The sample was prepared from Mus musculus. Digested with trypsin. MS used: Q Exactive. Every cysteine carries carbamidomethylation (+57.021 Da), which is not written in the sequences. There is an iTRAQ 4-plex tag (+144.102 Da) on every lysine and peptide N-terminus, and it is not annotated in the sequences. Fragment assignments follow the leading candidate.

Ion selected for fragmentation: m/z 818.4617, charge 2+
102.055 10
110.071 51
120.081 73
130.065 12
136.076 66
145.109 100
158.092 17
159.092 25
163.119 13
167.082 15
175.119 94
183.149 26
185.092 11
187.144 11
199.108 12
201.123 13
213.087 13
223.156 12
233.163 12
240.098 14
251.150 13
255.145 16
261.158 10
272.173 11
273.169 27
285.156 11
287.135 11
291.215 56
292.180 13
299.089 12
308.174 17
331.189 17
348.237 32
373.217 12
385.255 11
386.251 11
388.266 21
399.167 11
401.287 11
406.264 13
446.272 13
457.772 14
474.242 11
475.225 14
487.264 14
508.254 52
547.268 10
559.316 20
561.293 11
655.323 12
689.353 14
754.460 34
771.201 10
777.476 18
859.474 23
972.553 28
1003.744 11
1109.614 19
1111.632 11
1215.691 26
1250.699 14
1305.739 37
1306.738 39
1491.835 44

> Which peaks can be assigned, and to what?
y1 175.119
y2 272.173
y3 385.255
y7 859.474
y8 972.553
y9 1109.614
y11 1305.739
b1 331.189
y1-NH3 158.092
y2-NH3 255.145
internal LMET 475.225
imm(E) 102.055
imm(H) 110.071
imm(W) 159.092
tag ion 145.109
y11 13C 1306.738

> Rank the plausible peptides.
WPVHLMETLLPR
Confidence in the match: 0.99

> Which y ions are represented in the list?
y1, y2, y3, y7, y8, y9 and y11.